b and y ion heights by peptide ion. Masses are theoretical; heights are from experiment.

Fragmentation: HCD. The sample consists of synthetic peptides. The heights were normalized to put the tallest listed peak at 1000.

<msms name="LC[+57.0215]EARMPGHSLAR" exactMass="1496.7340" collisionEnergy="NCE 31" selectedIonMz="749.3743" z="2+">
<m_z>175.119 246.156 274.122 403.165 446.272 526.742 548.296 570.258 583.331 612.817 626.800 630.303 640.353 662.318 692.832 737.405 761.343 868.446 915.418 1052.476 1252.593 1323.630</m_z>
<y>645 57 142 117 94 141 1000 332 68 143 157 217 51 146 96 736 211 367 83 124 65 333</y>
<assignment>"y1" "y2" "b2" "b3" "y4" "b9^2" "y10^2" "b10^2" "y5" "y11^2" "b11^2" "b5" "y6" "b12^2" "y12^2" "y7" "b6" "y8" "b8" "b9" "b11" "b12"</assignment>
</msms>

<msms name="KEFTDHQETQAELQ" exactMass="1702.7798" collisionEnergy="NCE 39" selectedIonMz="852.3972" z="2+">
<m_z>147.076 258.145 260.160 405.213 443.706 508.228 558.751 621.288 886.405 1015.448 1116.496</m_z>
<y>1000 84 289 81 46 80 124 59 86 54 57</y>
<assignment>"y1" "b2" "y2" "b3" "b7^2" "b8^2" "b9^2" "b5" "b7" "b8" "b9"</assignment>
</msms>

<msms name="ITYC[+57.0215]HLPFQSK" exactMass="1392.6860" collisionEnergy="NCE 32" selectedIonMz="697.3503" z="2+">
<m_z>147.113 215.139 234.145 362.203 428.737 508.753 509.272 538.233 590.284 606.325 640.808 675.292 719.409 788.376 856.468 885.429 1016.498 1032.497 1160.556 1179.562 1247.588 1280.609</m_z>
<y>186 197 305 103 85 117 117 35 235 1000 227 240 250 302 213 19 158 41 33 155 23 50</y>
<assignment>"y1" "b2" "y2" "y3" "y7^2" "y8^2" "y4" "b4" "y9^2" "y5" "y10^2" "b5" "y6" "b6" "y7" "b7" "y8" "b8" "b9" "y9" "b10" "y10"</assignment>
</msms>

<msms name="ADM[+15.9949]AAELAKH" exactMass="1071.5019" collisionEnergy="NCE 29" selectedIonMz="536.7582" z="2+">
<m_z>156.077 187.071 284.172 334.107 334.690 355.209 370.208 405.144 443.726 468.293 476.181 501.240 597.336 605.224 668.373 718.308 739.410 789.345 886.445 917.440 1001.472</m_z>
<y>1000 114 176 536 15 191 29 223 963 228 155 494 347 114 509 99 457 98 79 20 11</y>
<assignment>"y1" "b2" "y2" "b3" "y6^2" "y3" "y7^2" "b4" "y8^2" "y4" "b5" "y9^2" "y5" "b6" "y6" "b7" "y7" "b8" "y8" "b9" "y9"</assignment>
</msms>

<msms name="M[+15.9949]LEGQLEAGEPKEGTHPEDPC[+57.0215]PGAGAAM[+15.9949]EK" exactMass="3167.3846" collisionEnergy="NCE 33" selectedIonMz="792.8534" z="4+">
<m_z>147.113 261.127 276.155 283.136 390.169 423.191 424.203 447.191 494.228 504.218 552.744 565.265 575.249 622.286 650.316 688.333 693.324 698.979 723.305 743.348 750.345 791.835 793.872 807.023 817.376 827.693 847.398 862.401 865.388 870.869 927.081 935.391 945.435 965.086 970.096 975.449 1007.428 1007.790 1032.963 1047.965 1074.477 1104.481 1140.997 1176.515 1210.031 1219.508 1241.036 1297.578 1445.604</m_z>
<y>105 1000 109 59 706 177 510 54 223 61 205 82 103 338 301 103 145 54 349 29 241 14 145 19 44 46 949 33 83 32 89 35 25 27 83 24 61 20 27 179 27 497 83 77 44 65 53 33 108</y>
<assignment>"y1" "b2" "y2" "y5^2" "b3" "y3" "y9^2" "b4" "y4" "y10^2" "y11^2" "y5" "b5" "y6" "b12^2" "b6" "y7" "y20^3" "y14^2" "b14^2" "y8" "y15^2" "b15^2" "b22^3" "b7" "y24^3" "y9" "b16^2" "y25^3" "y17^2" "y27^3" "y18^2" "b9" "b28^3" "y28^3" "b18^2" "y10" "y29^3" "b19^2" "y20^2" "b10" "y11" "y22^2" "y23^2" "b22^2" "y12" "y24^2" "y25^2" "y14"</assignment>
</msms>

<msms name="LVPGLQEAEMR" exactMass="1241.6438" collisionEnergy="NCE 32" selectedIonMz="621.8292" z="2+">
<m_z>175.119 213.160 306.159 506.239 515.753 635.282 763.340 876.424 933.446 1030.499</m_z>
<y>52 76 77 62 1000 86 151 46 157 253</y>
<assignment>"y1" "b2" "y2" "y4" "y9^2" "y5" "y6" "y7" "y8" "y9"</assignment>
</msms>

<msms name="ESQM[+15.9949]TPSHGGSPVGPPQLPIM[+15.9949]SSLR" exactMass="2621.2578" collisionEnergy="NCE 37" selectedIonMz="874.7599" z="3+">
<m_z>175.119 217.082 288.203 305.155 345.140 361.697 375.235 410.223 462.267 492.176 579.321 593.224 609.302 627.847 705.892 722.387 733.322 819.439 914.367 932.523 967.002 1028.410 1060.582 1115.442 1157.635 1254.688 1311.563 1368.585 1410.777 1507.830</m_z>
<y>169 27 34 33 41 15 66 140 129 38 85 21 130 333 22 61 20 1000 35 192 18 46 103 177 398 72 75 125 17 18</y>
<assignment>"y1" "b2" "y2" "y5^2" "b3" "y6^2" "y3" "y7^2" "y4" "b4" "y10^2" "b5" "y5" "y11^2" "y13^2" "y6" "b15^2" "y7" "b8" "y8" "y19^2" "b10" "y9" "b11" "y10" "y11" "b13" "b14" "y13" "y14"</assignment>
</msms>

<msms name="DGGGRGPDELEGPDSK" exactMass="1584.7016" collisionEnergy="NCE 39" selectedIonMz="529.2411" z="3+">
<m_z>147.113 173.056 223.616 230.077 234.145 252.127 299.141 349.172 356.654 421.175 443.200 446.225 500.221 503.246 597.274 632.289 678.823 707.334 712.301 735.845 745.373 841.344 874.415 954.428 989.442 1237.544</m_z>
<y>184 222 61 16 1000 23 42 129 16 17 99 344 85 912 341 498 12 99 888 31 127 839 34 96 11 13</y>
<assignment>"y1" "b2" "y4^2" "b3" "y2" "y5^2" "b7^2" "y3" "b8^2" "b9^2" "b5" "y4" "b6" "y5" "b7" "y6" "y13^2" "y14^2" "b8" "y15^2" "y7" "b9" "y8" "b10" "y9" "b13"</assignment>
</msms>

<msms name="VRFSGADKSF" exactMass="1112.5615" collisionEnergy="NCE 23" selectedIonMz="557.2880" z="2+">
<m_z>166.086 253.118 256.177 367.185 381.213 403.245 431.233 474.749 490.277 496.240 507.754 547.299 618.336 733.363 858.399 861.458</m_z>
<y>56 408 38 8 119 12 206 1000 24 30 9 21 158 396 26 372</y>
<assignment>"y1" "y2" "b2" "b7^2" "y3" "b3" "b8^2" "b9^2" "b4" "y4" "y9^2" "b5" "b6" "b7" "y8" "b8"</assignment>
</msms>

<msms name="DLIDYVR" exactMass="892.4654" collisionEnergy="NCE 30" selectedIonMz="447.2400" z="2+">
<m_z>175.119 229.118 274.187 333.184 342.202 437.251 457.229 552.278 665.362 778.446</m_z>
<y>107 350 34 32 16 362 4 892 1000 4</y>
<assignment>"y1" "b2" "y2" "y5^2" "b3" "y3" "b4" "y4" "y5" "y6"</assignment>
</msms>

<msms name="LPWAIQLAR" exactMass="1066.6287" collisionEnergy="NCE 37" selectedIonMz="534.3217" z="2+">
<m_z>175.119 211.144 246.156 300.695 359.240 397.223 429.253 468.261 477.780 487.299 581.345 600.383 671.420 709.403 857.499 954.552</m_z>
<y>97 95 30 6 61 27 8 48 217 195 5 336 1000 11 910 158</y>
<assignment>"y1" "b2" "y2" "y5^2" "y3" "b3" "y7^2" "b4" "y8^2" "y4" "b5" "y5" "y6" "b6" "y7" "y8"</assignment>
</msms>

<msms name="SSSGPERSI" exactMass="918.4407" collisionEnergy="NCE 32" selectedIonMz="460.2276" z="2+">
<m_z>132.102 175.071 219.134 262.103 301.169 329.680 373.196 375.235 504.278 601.330 658.352 701.321 745.384 832.416</m_z>
<y>33 286 21 12 688 186 64 126 144 680 796 23 1000 68</y>
<assignment>"y1" "b2" "y2" "b3" "y5^2" "y6^2" "y7^2" "y3" "y4" "y5" "y6" "b7" "y7" "y8"</assignment>
</msms>

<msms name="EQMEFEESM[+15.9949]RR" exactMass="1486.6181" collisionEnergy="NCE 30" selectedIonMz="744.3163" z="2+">
<m_z>175.119 258.108 331.220 347.669 389.149 485.724 518.192 550.245 565.287 615.766 679.795 694.330</m_z>
<y>800 823 104 76 273 583 131 90 350 237 1000 363</y>
<assignment>"y1" "b2" "y2" "y5^2" "b3" "y7^2" "b4" "y8^2" "y4" "y9^2" "y10^2" "y5"</assignment>
</msms>